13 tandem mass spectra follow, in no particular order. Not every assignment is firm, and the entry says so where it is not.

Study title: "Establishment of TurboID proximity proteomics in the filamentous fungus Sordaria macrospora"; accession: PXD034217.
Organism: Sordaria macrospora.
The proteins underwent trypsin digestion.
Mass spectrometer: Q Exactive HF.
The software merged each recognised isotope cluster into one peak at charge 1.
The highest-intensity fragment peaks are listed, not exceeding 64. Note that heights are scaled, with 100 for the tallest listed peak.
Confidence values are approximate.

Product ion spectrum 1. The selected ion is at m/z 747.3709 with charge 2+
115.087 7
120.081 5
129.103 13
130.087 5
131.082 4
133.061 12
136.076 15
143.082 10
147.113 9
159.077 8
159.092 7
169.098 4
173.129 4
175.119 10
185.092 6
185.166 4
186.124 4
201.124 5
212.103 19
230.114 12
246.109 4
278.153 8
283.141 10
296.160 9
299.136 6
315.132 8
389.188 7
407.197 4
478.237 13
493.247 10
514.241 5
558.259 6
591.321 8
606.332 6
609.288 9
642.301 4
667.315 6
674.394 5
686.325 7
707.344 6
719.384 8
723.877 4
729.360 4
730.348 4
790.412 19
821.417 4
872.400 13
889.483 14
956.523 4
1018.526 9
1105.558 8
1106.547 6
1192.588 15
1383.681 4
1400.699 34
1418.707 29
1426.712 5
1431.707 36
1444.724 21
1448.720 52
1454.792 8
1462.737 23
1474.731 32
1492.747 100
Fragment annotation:
a2	115.087
y1-H2O	129.103
y1-NH3	130.087
b2	143.082
y1	147.113
b3-H2O	212.103
b3	230.114
SAS internal	246.109
y2	278.153
b4-H2O	283.141
y3-H2O	389.188
y3	407.197
y4	478.237
y5	591.321
y13-NH3²⁺	667.315
y7	790.412
y8	889.483
y9	1018.526
y10	1105.558
y11	1192.588
Ranking:
- AASASSEVAQLAEMK picked at isotope +1: 0.99
Matched intensity: 26% | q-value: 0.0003

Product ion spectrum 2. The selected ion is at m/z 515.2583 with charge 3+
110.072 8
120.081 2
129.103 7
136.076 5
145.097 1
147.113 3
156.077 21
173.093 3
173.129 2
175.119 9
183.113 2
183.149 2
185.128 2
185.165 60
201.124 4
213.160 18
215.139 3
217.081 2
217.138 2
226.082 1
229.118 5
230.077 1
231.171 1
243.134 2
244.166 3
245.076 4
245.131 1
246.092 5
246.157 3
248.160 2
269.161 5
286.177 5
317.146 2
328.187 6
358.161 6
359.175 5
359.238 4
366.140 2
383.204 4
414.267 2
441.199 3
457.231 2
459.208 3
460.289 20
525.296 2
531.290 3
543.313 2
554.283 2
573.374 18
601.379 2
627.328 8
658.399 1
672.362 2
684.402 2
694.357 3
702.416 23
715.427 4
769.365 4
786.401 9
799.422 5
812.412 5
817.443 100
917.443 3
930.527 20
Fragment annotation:
imm. H	110.072
y1	156.077
y2	269.161
y3	383.204
b4	414.267
b5	543.313
y5	627.328
b6	672.362
b7-NH3	769.365
b7	786.401
b8	917.443
Ranking:
- KTALEENMLMNLH: 0.90
Matched intensity: 14% | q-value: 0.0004 | Specificity: one end was not made by the enzyme

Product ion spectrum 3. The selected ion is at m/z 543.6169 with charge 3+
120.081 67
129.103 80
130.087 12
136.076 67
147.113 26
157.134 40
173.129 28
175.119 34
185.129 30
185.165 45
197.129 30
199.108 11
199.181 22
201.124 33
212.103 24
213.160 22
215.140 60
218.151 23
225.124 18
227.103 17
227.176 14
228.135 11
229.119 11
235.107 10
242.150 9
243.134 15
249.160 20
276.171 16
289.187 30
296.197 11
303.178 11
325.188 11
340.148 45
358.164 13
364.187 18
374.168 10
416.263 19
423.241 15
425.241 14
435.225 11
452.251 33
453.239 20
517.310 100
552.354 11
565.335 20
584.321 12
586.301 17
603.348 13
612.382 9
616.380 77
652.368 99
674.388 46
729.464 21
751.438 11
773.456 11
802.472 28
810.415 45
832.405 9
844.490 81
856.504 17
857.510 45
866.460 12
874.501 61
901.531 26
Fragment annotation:
imm. F	120.081
y1-H2O	129.103
y1-NH3	130.087
imm. Y	136.076
y1	147.113
y2-NH3	201.124
y2	218.151
b2	276.171
y3	289.187
SLY internal	364.187
b3	423.241
y4-NH3	435.225
y4	452.251
y5	565.335
y6	652.368
y7	751.438
y8	866.460
Ranking:
- FKFPENS(+27.99)VSLYAAK: 0.85
- something unlisted: 0.15
Matched intensity: 31% | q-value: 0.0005

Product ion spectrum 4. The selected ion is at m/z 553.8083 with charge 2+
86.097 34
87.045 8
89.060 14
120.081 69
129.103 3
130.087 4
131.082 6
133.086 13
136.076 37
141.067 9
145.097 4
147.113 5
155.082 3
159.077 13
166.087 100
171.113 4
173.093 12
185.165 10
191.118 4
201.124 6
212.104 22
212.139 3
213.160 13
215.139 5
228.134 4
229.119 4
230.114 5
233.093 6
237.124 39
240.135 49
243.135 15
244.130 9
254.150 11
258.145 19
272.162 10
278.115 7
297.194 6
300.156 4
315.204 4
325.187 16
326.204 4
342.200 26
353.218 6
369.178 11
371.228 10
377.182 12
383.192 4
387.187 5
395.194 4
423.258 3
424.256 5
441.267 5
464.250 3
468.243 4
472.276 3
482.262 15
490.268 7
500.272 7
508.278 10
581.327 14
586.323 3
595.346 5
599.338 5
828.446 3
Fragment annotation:
imm. L/I	86.097
imm. F	120.081
a2	131.082
b2-H2O	141.067
TA-CO internal	145.097
TA-H2O internal	155.082
b2	159.077
y1	166.087
LG internal	171.113
TA internal	173.093
VL-CO internal	185.165
TV internal	201.124
GTA-H2O internal	212.104
VL internal	213.160
LE-CO internal	215.139
EV internal	229.119
GTA internal	230.114
y2	237.124
b3-H2O	240.135
LE internal	243.135
LGT-H2O internal	254.150
b3	258.145
LGT internal	272.162
VLE internal	342.200
b4-H2O	353.218
b4	371.228
y4-H2O	377.182
y4	395.194
a5	472.276
b5-H2O	482.262
y5-H2O	490.268
b5	500.272
y5	508.278
b6-H2O	581.327
b6	599.338
Ranking:
- GTVLEVLGTAF: 0.99
Matched intensity: 74% | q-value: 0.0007 | Specificity: one end was not made by the enzyme

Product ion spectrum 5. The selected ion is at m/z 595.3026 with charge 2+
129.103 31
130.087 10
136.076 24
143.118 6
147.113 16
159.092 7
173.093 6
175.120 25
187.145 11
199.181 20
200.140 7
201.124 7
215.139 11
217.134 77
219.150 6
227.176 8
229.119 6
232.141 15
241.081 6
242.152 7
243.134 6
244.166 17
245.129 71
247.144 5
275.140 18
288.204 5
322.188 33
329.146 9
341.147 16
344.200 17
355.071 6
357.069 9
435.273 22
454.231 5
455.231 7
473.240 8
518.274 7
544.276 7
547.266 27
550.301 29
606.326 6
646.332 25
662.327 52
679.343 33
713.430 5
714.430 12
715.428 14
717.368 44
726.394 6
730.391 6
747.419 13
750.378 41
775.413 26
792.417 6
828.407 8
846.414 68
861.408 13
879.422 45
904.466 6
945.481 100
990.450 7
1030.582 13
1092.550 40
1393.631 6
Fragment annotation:
imm. W	159.092
y1	175.120
VE-CO internal	201.124
a2	217.134
FV-CO internal	219.150
VE internal	229.119
y2	232.141
b2	245.129
FV internal	247.144
b3	344.200
b4-H2O	455.231
b4	473.240
b5	544.276
y4	547.266
y5	646.332
y6	717.368
y7-H2O	828.407
y7	846.414
y8	945.481
y9	1092.550
Ranking:
- PFVEAVWEGR: 0.99
Matched intensity: 46% | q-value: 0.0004

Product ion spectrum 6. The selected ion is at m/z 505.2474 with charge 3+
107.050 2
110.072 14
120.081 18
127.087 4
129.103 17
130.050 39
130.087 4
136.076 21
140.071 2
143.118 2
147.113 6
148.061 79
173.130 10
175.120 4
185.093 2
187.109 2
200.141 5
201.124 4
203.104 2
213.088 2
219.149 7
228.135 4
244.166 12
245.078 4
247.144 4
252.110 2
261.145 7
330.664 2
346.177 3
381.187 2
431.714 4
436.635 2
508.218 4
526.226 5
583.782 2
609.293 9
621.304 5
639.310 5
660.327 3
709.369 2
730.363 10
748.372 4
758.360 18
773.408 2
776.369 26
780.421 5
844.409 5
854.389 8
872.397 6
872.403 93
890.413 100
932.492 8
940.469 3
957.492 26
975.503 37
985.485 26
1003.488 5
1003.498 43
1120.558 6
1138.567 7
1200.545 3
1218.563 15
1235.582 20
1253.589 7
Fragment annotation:
imm. H	110.072
y1-H2O	130.050
imm. Y	136.076
y1	148.061
SL-CO internal	173.130
NL-CO internal	200.141
SL internal	201.124
a2	203.104
b2-H2O	213.088
NL internal	228.135
HN internal	252.110
y2	261.145
b5-H2O	508.218
b5	526.226
b10²⁺	583.782
b6-H2O	621.304
b6	639.310
a7	748.372
b7-H2O	758.360
b7	776.369
b8-H2O	872.403
b8	890.413
a9	975.503
b9-H2O	985.485
b9	1003.498
b11-H2O	1235.582
b11	1253.589
Ranking:
- ETSHALHNLYSLE: 0.99
Matched intensity: 72% | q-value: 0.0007 | Specificity: one end was not made by the enzyme

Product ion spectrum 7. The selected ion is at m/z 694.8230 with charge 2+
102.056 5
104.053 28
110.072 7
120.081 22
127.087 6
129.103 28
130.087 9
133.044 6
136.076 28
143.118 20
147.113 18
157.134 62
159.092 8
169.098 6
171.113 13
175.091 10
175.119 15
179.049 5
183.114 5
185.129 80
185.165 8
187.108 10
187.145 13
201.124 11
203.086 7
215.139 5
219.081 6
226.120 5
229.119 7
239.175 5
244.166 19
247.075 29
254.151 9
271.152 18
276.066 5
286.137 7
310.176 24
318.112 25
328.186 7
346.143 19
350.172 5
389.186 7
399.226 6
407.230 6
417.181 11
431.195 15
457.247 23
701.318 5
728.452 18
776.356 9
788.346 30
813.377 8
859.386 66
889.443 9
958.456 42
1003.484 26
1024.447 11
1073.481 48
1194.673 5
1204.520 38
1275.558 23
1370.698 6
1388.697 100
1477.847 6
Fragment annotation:
imm. E	102.056
imm. M	104.053
imm. F	120.081
y1-H2O	129.103
y1-NH3	130.087
imm. Y	136.076
VA-CO internal	143.118
y1	147.113
a2	157.134
VA internal	171.113
AM-CO internal	175.091
b2	185.129
AM internal	203.086
MD-CO internal	219.081
MD internal	247.075
y2	310.176
AMD internal	318.112
MDV internal	346.143
AMDV internal	417.181
b4	431.195
y3	457.247
y5	701.318
y6	788.346
y7	859.386
y8	958.456
y9	1073.481
y10	1204.520
y11	1275.558
Ranking:
- IAMDVASS(+27.99)EFYK: 0.85
- IAMDVAS(+27.99)SEFYK: 0.05
Matched intensity: 64% | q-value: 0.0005

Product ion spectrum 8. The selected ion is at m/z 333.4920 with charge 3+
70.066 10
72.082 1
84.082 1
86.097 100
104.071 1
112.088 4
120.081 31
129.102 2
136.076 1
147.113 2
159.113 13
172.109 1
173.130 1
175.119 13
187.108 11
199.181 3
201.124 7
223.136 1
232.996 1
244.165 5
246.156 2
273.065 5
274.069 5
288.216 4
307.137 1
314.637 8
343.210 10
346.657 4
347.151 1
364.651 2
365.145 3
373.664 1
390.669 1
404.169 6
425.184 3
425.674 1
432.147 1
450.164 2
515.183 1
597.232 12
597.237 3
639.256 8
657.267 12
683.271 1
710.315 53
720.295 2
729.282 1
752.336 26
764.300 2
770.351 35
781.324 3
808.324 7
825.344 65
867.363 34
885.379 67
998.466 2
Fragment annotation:
imm. P	70.066
imm. L/I	86.097
imm. R-NH3	112.088
imm. F	120.081
y3²⁺	172.109
y1	175.119
a2	201.124
y2	246.156
y3	343.210
y5-H2O	639.256
y5	657.267
y6-H2O	752.336
y6	770.351
y7-H2O	867.363
y7	885.379
precursor	998.466
Ranking:
- IDIFEPAR, carrying a calcium ion in place of two protons (+37.947 Da) at an undetermined site: 0.90

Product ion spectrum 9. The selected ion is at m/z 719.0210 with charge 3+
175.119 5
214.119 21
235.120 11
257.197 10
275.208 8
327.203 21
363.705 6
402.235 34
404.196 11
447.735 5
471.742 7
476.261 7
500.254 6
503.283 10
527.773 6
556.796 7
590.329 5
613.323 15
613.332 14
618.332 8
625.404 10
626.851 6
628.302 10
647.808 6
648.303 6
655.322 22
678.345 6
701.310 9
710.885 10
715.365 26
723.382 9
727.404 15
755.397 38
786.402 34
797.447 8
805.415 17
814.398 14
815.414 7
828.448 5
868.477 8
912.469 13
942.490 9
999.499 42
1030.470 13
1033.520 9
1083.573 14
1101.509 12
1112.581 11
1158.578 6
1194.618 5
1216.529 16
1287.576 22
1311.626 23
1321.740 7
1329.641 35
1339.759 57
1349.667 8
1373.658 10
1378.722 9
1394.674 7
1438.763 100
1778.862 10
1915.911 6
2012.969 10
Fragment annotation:
y3-H2O	327.203
y4	402.235
PHGAI internal	476.261
b11²⁺	527.773
PHGAIH internal	613.323
b7	618.332
y6-H2O	628.302
a8	727.404
b8	755.397
y8	814.398
b9	868.477
y10	1030.470
y21-H2O²⁺	1033.520
y11	1101.509
b13-H2O	1194.618
y12	1216.529
y13	1287.576
y18	1778.862
y19	1915.911
y20	2012.969
Ranking:
- AAPHGAIHLADASEPAT(+27.99)DGPTK: 0.45
- AAPHGAIHLADAS(+27.99)EPATDGPTK: 0.35
- something unlisted: 0.20

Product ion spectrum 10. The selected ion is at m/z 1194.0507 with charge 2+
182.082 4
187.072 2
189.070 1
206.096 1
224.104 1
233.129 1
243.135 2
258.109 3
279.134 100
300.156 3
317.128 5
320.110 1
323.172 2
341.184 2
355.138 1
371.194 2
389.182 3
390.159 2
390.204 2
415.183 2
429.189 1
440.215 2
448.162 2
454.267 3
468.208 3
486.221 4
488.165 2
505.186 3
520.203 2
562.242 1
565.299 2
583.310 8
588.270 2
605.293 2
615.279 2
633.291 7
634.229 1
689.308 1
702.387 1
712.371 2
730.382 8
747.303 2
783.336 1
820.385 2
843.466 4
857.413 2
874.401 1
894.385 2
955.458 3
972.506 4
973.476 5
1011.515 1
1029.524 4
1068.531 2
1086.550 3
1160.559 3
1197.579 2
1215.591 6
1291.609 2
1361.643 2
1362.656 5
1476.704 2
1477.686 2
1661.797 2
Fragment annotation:
y1	182.082
GE internal	187.072
GM internal	189.070
EL internal	243.135
b3	258.109
y2	279.134
GEL internal	300.156
MGQ internal	317.128
GMM internal	320.110
PGSV internal	341.184
b4	371.194
y3-H2O	389.182
LEF internal	390.204
GELD internal	415.183
PGSVL internal	454.267
b5-H2O	468.208
b5	486.221
PGSVLE internal	583.310
a6	605.293
b6-H2O	615.279
b6	633.291
b9	874.401
b10-H2O	955.458
b11-H2O	1068.531
b11	1086.550
b12-H2O	1197.579
b12	1215.591
b13	1362.656
b16	1661.797
Ranking:
- AGELDFPGSVLEFLEGMMGQPY: 0.99
Matched intensity: 70% | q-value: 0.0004 | Specificity: one end was not made by the enzyme

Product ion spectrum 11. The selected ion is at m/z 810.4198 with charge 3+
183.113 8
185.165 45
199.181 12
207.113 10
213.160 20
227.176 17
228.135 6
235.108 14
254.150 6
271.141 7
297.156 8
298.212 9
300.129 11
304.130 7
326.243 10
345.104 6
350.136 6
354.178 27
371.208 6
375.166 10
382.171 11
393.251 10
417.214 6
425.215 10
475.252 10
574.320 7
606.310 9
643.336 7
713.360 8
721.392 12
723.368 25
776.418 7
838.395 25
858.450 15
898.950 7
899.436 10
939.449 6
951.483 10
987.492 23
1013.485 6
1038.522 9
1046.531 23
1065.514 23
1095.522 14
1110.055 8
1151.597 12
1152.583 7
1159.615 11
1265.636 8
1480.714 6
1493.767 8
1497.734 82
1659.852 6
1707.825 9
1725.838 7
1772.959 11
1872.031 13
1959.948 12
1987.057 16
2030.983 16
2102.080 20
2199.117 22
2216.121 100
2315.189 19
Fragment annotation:
a2	185.165
b2	213.160
y3	393.251
y7	723.368
y8	838.395
y9	951.483
y10	1065.514
b10	1152.583
y16	1772.959
y17	1872.031
y18	1987.057
y19	2102.080
y20-H2O	2199.117
Ranking:
- IVN(+0.98)DDVLRPEVLNLDSGADFVK: 0.60
- IVNDDVLRPEVLNLDSGADFVK picked at isotope +1: 0.35

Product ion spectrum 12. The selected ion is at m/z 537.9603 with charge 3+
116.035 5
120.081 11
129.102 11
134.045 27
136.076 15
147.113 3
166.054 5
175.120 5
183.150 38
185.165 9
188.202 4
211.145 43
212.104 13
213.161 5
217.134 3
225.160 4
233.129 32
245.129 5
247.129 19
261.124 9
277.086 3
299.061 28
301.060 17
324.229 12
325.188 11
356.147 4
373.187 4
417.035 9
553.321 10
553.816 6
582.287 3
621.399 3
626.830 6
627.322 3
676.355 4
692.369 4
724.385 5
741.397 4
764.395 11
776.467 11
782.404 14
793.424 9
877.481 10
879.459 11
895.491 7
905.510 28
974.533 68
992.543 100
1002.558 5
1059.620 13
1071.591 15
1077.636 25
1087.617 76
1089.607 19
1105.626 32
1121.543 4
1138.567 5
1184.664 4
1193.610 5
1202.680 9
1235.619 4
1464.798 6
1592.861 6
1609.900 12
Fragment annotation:
y1-H2O	116.035
y1	134.045
imm. Y	136.076
a2	183.150
b2	211.145
PY-CO internal	233.129
y2	247.129
PY internal	261.124
b3	324.229
b10²⁺	553.321
b6-H2O	621.399
y12-H2O²⁺	692.369
b7	776.467
b8	905.510
b9-H2O	974.533
b9	992.543
a10	1077.636
b10-H2O	1087.617
b10	1105.626
b11-H2O	1184.664
b11	1202.680
Ranking:
- PLITTIHESLPYID: 0.99
Matched intensity: 62% | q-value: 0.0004 | Specificity: one end was not made by the enzyme

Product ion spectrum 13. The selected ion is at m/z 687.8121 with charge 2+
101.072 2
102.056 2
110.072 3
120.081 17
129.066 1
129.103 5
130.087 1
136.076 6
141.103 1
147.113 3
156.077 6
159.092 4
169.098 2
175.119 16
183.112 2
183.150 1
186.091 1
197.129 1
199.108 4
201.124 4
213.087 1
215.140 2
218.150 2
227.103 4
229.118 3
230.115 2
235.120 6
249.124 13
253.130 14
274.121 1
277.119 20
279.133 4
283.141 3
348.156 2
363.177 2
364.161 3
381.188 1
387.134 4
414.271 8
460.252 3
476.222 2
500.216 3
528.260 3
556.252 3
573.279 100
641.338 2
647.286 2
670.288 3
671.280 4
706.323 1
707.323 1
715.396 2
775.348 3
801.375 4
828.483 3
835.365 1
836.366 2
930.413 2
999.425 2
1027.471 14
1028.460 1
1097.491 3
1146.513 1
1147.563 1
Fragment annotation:
imm. Q	101.072
imm. E	102.056
imm. H	110.072
imm. F	120.081
y1	156.077
y2-H2O	235.120
a2	249.124
y2	253.130
b2	277.119
b3	348.156
y3-H2O	363.177
y3-NH3	364.161
y3	381.188
PEC(+57.02) internal	387.134
PEC(+57.02)L internal	500.216
y4	528.260
y5	641.338
PEC(+57.02)LF internal	647.286
PEC(+57.02)LFQ internal	775.348
y6	801.375
y7	930.413
y8	1027.471
Ranking:
- FEAPEC(+57.02)LFQPH: 0.99
Matched intensity: 37% | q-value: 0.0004 | Specificity: one end was not made by the enzyme